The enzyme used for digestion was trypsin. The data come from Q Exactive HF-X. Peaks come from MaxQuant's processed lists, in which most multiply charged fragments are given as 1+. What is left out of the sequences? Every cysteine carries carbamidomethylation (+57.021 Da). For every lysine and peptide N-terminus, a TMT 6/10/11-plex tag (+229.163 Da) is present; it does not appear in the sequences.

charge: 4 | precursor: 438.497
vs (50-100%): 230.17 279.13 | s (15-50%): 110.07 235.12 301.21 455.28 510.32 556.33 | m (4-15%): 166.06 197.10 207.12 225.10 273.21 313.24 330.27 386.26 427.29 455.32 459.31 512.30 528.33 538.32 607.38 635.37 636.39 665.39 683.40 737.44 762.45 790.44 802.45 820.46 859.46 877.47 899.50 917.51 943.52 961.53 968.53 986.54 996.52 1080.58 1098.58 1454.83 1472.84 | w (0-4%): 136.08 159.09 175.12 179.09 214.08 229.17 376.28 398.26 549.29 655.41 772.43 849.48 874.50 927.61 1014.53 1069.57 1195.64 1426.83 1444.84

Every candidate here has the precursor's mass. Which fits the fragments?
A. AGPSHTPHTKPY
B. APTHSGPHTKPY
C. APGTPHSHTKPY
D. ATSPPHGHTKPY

C
Matched fragment ions of the b and y series: 9 for A, 9 for B, 15 for C and 10 for D.

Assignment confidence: 99%
Explained peaks: 110.07: immonium H, 136.08: immonium Y, 197.10: internal-HS-CO, 207.12: internal-PH-CO, 225.10: internal-HS, 230.17: tag ion, 235.12: internal-PH, 273.21: a1, 279.13: y2, 301.21: b1, 398.26: b2, 427.29: a3, 455.28: b3, 455.32: internal-KP, 459.31: internal-TK, 528.33: a4, 538.32: b4-H2O, 549.29: b9-H2O^2+, 556.33: b4, 635.37: b5-H2O, 636.39: y3, 683.40: internal-SHTK, 737.44: y4, 762.45: a6, 772.43: b6-H2O, 790.44: b6, 849.48: a7, 859.46: b7-H2O, 874.50: y5, 877.47: b7, 917.51: internal-PHSHTK, 943.52: y6-H2O, 961.53: y6, 986.54: a8, 996.52: b8-H2O, 1014.53: b8, 1080.58: y7-H2O, 1098.58: y7, 1195.64: y8, 1444.84: a10, 1454.83: b10-H2O, 1472.84: b10